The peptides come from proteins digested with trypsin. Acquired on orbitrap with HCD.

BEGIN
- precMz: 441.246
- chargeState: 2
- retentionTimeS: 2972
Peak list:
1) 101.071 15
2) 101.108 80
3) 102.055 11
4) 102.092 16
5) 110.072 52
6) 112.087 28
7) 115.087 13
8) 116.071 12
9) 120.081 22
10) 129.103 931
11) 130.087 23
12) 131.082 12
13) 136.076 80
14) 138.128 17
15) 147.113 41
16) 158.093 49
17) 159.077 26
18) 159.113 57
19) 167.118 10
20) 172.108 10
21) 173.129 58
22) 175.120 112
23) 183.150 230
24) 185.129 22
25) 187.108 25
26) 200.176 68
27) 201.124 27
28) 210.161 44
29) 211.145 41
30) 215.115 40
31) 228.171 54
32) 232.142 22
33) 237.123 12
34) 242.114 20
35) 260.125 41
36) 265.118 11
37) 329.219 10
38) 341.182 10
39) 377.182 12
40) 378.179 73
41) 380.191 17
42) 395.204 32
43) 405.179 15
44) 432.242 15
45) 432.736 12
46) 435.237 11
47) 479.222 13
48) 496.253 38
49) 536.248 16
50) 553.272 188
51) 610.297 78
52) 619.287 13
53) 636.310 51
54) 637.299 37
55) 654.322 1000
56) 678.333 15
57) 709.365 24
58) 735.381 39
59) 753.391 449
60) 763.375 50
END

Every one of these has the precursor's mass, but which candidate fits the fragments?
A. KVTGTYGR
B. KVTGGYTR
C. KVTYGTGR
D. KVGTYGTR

A
Matches among the b and y ions: 9 for A, 7 for B, 7 for C and 5 for D.

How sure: confident, 99%
Peak annotations: 101.108: a1, 112.087: imm R-NH3, 131.082: int(TG-CO), 136.076: imm Y, 158.093: y1-NH3, 159.077: int(TG), 173.129: int(VT-CO), 175.120: y1, 200.176: a2, 201.124: int(VT), 210.161: b2-H2O, 211.145: b2-NH3, 215.115: y2-NH3, 228.171: b2, 232.142: y2, 237.123: int(TY-CO), 242.114: int(TGT-H2O), 260.125: int(TGT), 265.118: int(TY), 329.219: b3, 378.179: y3-NH3, 395.204: y3, 432.242: precursor-H2O^2, 432.736: precursor-NH3^2, 479.222: y4-NH3, 496.253: y4, 536.248: y5-NH3, 553.272: y5, 636.310: y6-H2O, 637.299: y6-NH3, 654.322: y6, 735.381: y7-H2O, 753.391: y7